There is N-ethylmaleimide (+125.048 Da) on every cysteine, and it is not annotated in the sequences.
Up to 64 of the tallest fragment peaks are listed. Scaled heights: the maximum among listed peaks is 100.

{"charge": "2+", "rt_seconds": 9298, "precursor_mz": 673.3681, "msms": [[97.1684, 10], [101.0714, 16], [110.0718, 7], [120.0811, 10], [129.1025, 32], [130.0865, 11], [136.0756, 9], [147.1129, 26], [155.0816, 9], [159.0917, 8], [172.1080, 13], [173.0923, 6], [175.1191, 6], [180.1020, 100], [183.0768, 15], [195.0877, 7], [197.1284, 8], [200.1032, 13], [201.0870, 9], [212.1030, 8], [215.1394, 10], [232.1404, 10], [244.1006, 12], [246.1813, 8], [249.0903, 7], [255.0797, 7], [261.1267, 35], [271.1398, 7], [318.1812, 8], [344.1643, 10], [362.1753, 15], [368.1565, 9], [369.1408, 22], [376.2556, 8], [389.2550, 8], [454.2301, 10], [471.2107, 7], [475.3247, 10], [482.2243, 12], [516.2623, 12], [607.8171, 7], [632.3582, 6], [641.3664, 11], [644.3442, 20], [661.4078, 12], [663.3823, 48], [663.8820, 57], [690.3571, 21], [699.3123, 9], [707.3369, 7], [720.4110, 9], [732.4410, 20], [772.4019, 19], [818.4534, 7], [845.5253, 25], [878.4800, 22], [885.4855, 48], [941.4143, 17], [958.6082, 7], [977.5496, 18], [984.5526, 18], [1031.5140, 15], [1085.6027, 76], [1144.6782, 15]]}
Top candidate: IM(+15.99)TVLQGCLVK (confidence 0.90)
PTMs: oxidation on M2
Formula: C59H104N14O17S2
Theoretical neutral mass: 1344.7145 Da
Mass error: +5.3 ppm
Bond coverage: 7 of 10
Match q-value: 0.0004
Order taken from the database: I1-M2, G7-L9
What each peak is: 1085.6027 [y9], 885.4855 [y7], 261.1267 [b2], 129.1025 [y1-H2O], 147.1129 [y1], 644.3442 [y5], 772.4019 [y6], 984.5526 [y8], 101.0714 [immonium Q], 362.1753 [b3], 641.3664 [precursor-CH4SO++], 130.0865 [y1-NH3], 344.1643 [b3-H2O], 197.1284 [b2-CH4SO], 246.1813 [y2], 607.8171 [y10-H2O++]

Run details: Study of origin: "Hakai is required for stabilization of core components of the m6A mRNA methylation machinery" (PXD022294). The sample was taken from Drosophila melanogaster. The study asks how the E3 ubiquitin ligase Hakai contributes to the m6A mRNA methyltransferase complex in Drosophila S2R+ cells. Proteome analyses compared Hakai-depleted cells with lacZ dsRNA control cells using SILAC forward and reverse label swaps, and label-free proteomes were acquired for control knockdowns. Peptides were produced with trypsin as the protease. Acquired on Q Exactive Plus with HCD.